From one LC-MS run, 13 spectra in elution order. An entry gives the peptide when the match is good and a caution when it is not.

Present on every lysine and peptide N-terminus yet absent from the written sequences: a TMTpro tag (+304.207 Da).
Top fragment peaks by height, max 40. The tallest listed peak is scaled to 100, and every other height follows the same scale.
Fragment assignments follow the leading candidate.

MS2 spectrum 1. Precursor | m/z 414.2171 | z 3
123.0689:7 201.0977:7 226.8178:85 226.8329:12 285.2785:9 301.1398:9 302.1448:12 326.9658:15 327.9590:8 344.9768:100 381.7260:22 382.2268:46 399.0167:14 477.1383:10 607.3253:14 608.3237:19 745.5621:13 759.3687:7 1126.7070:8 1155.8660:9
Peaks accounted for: no ion series assigned
Top hit: not identified

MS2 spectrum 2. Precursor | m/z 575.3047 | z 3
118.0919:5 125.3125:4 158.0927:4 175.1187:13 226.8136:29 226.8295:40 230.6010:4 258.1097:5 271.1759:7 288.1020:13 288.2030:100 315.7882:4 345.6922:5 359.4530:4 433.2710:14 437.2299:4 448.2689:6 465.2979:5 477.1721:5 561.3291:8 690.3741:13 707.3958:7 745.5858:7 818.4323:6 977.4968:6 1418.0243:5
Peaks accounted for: no ion series assigned
Top hit: unidentified

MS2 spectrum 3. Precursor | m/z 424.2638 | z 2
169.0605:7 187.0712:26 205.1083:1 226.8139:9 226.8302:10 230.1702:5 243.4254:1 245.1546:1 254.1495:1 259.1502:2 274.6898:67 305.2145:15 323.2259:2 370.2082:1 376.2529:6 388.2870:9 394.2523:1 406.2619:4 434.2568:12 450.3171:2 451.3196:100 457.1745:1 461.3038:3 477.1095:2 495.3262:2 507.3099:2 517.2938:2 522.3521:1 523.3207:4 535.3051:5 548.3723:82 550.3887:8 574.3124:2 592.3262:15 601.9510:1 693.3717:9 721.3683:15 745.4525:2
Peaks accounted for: no ion series assigned
Top hit: unidentified

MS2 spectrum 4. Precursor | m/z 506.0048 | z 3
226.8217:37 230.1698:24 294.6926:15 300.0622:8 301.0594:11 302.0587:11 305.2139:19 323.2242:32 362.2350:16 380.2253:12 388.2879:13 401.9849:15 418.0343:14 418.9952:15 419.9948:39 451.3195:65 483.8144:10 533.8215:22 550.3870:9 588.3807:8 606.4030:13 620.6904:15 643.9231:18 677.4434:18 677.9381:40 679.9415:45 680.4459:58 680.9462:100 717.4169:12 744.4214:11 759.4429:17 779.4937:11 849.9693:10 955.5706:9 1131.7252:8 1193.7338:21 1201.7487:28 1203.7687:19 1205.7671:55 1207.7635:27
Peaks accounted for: no ion series assigned
Top hit: none found

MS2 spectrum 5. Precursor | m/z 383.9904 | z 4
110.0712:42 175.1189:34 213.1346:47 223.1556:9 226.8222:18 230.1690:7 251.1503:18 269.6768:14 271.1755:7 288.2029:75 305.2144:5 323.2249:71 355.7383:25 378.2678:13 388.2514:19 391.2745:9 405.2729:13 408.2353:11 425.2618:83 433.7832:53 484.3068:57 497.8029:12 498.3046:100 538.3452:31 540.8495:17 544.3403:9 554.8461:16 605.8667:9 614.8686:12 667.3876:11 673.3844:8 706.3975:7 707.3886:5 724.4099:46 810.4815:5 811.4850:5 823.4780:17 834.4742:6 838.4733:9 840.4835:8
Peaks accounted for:
y1 175.12
y3 425.26
y3^2 213.13
y5 667.39
b2^2 433.78
b4^2 554.85
y3-17 408.24
H immonium 110.07
cleaved tag 305.21
Top hit: EKIEIHR 0.15; EKEIIHR 0.10; EKIEHIR 0.05

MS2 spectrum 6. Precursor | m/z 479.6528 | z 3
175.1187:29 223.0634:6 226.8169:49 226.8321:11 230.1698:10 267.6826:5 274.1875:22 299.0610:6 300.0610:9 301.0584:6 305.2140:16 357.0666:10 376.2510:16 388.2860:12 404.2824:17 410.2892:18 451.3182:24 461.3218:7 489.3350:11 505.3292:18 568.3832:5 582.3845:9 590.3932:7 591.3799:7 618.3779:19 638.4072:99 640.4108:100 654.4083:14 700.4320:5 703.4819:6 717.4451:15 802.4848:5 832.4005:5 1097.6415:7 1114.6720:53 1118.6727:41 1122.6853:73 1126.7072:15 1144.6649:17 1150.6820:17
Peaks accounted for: no ion series assigned
Top hit: no confident match

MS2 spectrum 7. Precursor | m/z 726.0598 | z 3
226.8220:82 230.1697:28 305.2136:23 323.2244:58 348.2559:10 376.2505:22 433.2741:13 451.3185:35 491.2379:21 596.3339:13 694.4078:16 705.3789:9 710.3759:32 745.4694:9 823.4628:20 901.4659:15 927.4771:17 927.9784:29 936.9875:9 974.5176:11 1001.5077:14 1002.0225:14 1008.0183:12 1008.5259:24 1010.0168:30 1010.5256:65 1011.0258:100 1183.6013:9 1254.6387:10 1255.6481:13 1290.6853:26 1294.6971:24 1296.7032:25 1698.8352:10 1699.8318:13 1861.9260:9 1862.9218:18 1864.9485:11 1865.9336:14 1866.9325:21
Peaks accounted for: no ion series assigned
Top hit: no reliable match

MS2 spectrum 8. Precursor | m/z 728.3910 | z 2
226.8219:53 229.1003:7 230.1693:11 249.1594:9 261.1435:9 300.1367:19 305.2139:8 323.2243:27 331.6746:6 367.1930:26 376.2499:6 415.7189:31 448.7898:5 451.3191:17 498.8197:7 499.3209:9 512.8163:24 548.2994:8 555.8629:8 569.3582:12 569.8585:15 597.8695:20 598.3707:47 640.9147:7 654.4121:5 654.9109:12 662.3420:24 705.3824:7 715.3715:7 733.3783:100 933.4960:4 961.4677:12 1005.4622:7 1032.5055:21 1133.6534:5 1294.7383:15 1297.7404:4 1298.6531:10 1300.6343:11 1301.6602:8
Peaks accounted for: no ion series assigned
Top hit: no peptide assigned

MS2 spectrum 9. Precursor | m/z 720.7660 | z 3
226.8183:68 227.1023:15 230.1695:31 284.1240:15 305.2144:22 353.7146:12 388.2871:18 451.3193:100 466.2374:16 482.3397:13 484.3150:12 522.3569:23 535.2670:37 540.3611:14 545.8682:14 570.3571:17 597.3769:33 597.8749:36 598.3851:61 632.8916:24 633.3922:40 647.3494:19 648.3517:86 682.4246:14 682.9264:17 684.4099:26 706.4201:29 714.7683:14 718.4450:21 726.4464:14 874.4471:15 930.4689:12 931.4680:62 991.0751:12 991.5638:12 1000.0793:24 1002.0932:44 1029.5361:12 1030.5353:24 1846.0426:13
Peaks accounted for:
y1 451.32
b3^2 484.32
b5^2 570.36
b7^2 684.41
p-18^3 714.77
cleaved tag 305.21
Top hit: KVMTALDINDK 0.50
Apparently also in the isolation window: DDLPEGVYNEQFK [z=3] - b2 535.27, y2 598.39, b3 648.35, y3 726.45, b5 874.45, b6 931.47, b7 1030.54

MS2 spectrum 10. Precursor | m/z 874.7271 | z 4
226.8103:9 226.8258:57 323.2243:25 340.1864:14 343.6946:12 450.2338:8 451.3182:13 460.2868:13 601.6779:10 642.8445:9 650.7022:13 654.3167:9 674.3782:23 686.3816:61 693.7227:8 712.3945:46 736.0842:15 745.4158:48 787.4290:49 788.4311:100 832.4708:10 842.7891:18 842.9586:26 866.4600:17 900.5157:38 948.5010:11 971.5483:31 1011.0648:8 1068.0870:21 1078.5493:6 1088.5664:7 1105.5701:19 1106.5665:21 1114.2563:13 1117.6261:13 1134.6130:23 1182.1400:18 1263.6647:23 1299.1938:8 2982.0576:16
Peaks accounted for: no ion series assigned
Top hit: no peptide assigned

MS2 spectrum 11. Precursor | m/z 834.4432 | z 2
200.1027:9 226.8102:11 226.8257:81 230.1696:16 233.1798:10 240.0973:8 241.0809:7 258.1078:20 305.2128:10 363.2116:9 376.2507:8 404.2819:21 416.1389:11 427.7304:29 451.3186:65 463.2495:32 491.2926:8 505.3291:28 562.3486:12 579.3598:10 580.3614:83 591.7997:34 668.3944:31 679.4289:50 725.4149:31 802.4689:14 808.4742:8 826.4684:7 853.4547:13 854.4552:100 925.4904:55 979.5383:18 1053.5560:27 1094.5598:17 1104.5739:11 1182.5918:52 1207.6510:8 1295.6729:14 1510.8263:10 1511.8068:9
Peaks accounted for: no ion series assigned
Top hit: no peptide assigned
Some peaks fit a peptide that may have been co-isolated: VTYGEAQEIIDGNEVEK [z=3] - y1 451.32, b2 505.33, y2 580.36, b3 668.39, y3 679.43, b4 725.41, y4 808.47, b5 854.46, b6 925.49, y6 979.54, b7 1053.56, y7 1094.56, b8 1182.59, y8 1207.65, b9 1295.67

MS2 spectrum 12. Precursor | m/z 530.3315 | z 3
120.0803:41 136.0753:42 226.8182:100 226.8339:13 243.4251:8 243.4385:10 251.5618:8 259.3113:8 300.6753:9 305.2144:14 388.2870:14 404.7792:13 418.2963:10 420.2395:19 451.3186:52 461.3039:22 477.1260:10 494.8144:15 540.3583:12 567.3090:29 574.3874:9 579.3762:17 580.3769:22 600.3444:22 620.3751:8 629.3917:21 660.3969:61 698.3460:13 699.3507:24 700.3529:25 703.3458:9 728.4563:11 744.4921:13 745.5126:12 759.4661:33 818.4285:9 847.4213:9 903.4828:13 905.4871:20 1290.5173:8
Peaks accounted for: no ion series assigned
Top hit: not identified

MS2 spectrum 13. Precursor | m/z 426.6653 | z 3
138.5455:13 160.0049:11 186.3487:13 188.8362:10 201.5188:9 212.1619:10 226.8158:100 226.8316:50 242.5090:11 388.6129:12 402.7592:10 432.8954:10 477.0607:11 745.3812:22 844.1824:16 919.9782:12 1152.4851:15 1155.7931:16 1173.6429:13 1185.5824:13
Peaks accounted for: no ion series assigned
Top hit: not identified

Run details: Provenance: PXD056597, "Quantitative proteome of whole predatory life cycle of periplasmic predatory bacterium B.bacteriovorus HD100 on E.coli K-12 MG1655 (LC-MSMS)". Material from Bdellovibrio bacteriovorus HD100 was analysed. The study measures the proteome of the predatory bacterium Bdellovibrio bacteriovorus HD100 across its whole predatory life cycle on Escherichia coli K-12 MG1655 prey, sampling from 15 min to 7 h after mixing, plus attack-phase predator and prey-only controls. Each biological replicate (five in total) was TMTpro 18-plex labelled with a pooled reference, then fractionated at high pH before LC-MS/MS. Sample details: strain: HD100 and K-12 MG1655; material: cell pellet; genotype: wild type; medium: Ca/HEPES buffer. Proteolysis was carried out with trypsin. Measurements were performed with Orbitrap Fusion Lumos as the instrument.